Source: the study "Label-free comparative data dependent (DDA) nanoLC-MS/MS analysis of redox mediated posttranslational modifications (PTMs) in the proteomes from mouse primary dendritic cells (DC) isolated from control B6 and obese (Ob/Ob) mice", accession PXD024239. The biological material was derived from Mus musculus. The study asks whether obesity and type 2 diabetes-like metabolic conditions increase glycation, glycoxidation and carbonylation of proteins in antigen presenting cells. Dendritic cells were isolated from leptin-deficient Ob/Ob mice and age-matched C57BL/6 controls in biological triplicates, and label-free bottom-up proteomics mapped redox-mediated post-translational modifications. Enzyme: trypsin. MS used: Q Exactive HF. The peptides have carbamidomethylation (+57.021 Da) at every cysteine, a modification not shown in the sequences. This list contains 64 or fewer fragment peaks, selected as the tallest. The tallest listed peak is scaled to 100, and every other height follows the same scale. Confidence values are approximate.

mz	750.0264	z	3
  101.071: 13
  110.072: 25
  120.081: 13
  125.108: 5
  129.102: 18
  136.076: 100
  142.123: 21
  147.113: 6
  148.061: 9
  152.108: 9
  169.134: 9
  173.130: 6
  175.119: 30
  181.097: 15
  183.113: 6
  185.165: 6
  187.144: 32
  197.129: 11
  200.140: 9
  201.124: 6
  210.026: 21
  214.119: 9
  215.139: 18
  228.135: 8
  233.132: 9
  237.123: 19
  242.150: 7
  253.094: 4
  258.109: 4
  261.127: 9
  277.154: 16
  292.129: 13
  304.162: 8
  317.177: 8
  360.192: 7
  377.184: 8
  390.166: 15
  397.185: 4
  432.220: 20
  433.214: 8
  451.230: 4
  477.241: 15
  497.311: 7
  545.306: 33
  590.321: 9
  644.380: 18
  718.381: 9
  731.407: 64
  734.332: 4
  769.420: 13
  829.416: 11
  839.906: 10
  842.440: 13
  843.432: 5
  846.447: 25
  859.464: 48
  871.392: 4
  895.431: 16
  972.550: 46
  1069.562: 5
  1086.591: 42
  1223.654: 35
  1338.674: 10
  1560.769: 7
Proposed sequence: LTYQM[Oxidation]EQDHNLQSVLQER (almost certain, 99%)
Modifications: oxidation on M5
Molecular formula: C94H150N28O34S
Calculated mass: 2247.0590 Da
Explained intensity: 61%
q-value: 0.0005
Precursor neutral mass: 2247.057 Da
Termini: one end was not made by the enzyme
Fragment annotation: 101.071 = imm(Q) | 110.072 = imm(H) | 136.076 = imm(Y) | 175.119 = y(1) | 187.144 = a(2) | 197.129 = b(2)-H2O | 200.140 = NL-CO internal | 215.139 = b(2) | 228.135 = NL internal | 242.150 = LQ internal | 253.094 = DH internal | 258.109 = EQ internal | 292.129 = YQ internal | 304.162 = y(2) | 360.192 = b(3)-H2O | 432.220 = y(3) | 545.306 = y(4) | 644.380 = y(5) | 731.407 = y(6) | 842.440 = y(7)-NH3 | 859.464 = y(7) | 972.550 = y(8) | 1069.562 = y(9)-NH3 | 1086.591 = y(9) | 1223.654 = y(10) | 1338.674 = y(11)